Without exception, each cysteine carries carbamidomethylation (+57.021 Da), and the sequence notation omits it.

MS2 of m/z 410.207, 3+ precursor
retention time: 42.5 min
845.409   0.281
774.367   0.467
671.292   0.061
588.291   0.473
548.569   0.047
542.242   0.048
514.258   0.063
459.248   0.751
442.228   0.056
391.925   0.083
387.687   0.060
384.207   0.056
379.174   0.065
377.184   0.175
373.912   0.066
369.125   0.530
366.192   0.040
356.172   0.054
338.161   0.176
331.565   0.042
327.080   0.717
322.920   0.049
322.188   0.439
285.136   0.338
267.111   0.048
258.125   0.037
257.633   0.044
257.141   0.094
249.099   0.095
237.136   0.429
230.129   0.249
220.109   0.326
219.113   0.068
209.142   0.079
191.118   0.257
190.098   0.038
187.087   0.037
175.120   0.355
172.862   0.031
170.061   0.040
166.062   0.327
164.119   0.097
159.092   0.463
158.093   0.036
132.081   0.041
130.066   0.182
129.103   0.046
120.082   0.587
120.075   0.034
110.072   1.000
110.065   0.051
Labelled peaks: y1+ (175.12), y2+ (322.19), y3+ (459.25), y3++ (230.13), y4+ (588.29), y5+ (774.37), y5++ (387.69), y6+ (845.41), y8+++ (377.18), b2+ (237.14), b3+ (384.21), y1-NH3+ (158.09), y5-NH3++ (379.17), b2-H2O++ (110.07), b3-H2O+ (366.19), a2+ (209.14), int FA-CO (191.12), int FA (219.11), int EH-H2O (249.10), int HF-CO (257.14), int AW (258.13), int EH (267.11), int HF (285.14), int HFA (356.17), imm H (110.07), imm F (120.08), imm W (159.09)
Likeliest peptide: VHFAWEHFR, probability 0.99
PTMs: none
Chemical formula: C60H77N17O12
Explained intensity: 69%
Bonds covered: 8 of 8
Protein's organism: Homo sapiens

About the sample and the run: Sample origin: Homo sapiens. The fragmentation method was HCD.